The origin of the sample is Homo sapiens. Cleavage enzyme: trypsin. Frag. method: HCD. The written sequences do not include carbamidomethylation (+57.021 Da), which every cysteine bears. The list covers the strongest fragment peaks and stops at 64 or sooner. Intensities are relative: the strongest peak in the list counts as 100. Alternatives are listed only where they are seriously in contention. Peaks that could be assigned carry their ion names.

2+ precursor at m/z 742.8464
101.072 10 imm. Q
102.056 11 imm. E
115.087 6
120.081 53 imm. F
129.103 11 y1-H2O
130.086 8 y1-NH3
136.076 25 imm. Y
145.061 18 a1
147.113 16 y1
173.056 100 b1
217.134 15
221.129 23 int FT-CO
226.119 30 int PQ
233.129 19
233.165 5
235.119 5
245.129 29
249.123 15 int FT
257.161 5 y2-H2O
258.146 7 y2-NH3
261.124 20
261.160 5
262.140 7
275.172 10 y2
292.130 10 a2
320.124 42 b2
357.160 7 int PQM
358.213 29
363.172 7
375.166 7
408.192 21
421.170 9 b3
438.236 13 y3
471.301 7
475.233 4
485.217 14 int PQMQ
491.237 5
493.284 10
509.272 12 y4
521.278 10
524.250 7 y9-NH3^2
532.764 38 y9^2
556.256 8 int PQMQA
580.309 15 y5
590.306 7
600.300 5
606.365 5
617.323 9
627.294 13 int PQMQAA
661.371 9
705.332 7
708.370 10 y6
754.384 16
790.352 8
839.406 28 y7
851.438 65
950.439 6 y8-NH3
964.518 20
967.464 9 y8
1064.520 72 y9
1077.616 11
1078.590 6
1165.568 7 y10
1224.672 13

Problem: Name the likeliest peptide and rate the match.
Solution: [+43.0058]-EFTPQMQAAYQK, probability 99%

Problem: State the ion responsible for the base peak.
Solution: Ion b1 is the peak at m/z 173.056: the first residue (E), charge 1+.

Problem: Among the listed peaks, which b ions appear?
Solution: b1, b2 and b3.